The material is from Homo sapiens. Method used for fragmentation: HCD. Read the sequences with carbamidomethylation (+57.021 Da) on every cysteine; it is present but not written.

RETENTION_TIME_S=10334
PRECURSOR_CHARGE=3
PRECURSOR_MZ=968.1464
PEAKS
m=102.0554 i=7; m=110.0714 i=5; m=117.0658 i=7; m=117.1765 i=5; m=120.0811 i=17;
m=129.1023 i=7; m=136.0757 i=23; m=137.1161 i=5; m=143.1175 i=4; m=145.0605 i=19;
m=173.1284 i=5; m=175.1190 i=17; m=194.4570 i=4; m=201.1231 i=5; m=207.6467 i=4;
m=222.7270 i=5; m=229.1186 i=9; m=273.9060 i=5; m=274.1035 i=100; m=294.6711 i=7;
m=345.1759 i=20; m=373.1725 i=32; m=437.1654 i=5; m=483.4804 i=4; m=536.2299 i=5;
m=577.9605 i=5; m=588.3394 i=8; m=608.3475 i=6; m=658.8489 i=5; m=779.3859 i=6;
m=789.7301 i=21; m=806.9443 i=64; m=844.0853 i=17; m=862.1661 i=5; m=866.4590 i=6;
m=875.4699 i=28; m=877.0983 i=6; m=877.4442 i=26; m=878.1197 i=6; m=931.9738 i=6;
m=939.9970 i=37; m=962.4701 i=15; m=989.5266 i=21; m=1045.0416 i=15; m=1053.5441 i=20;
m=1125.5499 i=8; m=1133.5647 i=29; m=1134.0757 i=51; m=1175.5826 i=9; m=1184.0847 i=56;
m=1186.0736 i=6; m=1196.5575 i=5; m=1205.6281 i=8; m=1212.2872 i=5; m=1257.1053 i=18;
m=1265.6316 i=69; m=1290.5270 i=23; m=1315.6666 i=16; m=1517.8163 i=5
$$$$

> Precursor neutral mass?
2901.417 Da; that is (m/z − 1.00728) times 3.

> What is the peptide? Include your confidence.
1) SGEVYTCQVEHPSLTSPLTVEWRAR: firm

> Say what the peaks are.
immonium E (102.0554), immonium H (110.0714), a2 (117.0658), immonium Y (136.0757), b2 (145.0605), SL-CO internal (173.1284), y1 (175.1190), SL internal (201.1231), EV internal (229.1186), b3 (274.1035), y4++ (294.6711), a4 (345.1759), b4 (373.1725), b5 (536.2299), y4 (588.3394), y14++ (806.9443), y15-H2O++ (866.4590), y15++ (875.4699), y16++ (939.9970), precursor-NH3+++ (962.4701), y17++ (989.5266), y18-NH3++ (1045.0416), y18++ (1053.5441), y19++ (1133.5647), y19++ isotope (1134.0757), y20-NH3++ (1175.5826), y20++ (1184.0847), y21-NH3++ (1257.1053), y21++ (1265.6316), b11 (1290.5270)

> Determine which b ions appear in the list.
b2, b3, b4, b5 and b11.

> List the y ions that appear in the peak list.
y1, y4, y14, y15, y16, y17, y18, y19, y20 and y21.

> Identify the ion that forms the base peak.
For m/z 274.1035, the assignment is b3: the first 3 residues (SGE), charge 1+.

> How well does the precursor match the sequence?
The deviation from the calculated m/z of 968.1433 is +3.2 ppm.